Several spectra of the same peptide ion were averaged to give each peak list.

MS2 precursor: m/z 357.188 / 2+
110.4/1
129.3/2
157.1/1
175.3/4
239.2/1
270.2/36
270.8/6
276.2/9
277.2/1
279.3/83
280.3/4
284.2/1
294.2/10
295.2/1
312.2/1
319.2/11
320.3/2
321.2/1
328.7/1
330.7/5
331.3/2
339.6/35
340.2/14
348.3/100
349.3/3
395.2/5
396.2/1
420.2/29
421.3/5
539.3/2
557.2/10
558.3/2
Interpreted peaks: 348.3 precursor-H2O++, 279.3 y(5)++, 270.2 b(6)++ or y(5)-H2O++, 420.2 y(4), 319.2 y(3), 294.2 b(3), 557.2 y(5), 276.2 b(3)-H2O, 395.2 b(4), 421.3 y(4) isotope, 175.3 y(1), 558.3 y(5) isotope, 396.2 b(4) isotope
Best candidate: GVHTGSR
Confidence: 0.98
Calculated mass: 712.3616 Da | Intensity explained: 78% | Protein match: Small ribosomal subunit protein uS5 (rpsE, P0A7W1) | Protein's organism: Escherichia coli | Order taken from the database: G1-V2, G5-S6

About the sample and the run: Material from Escherichia coli was analysed. Dissociation method: CID. Fragment m/z values are accurate only to about 0.5.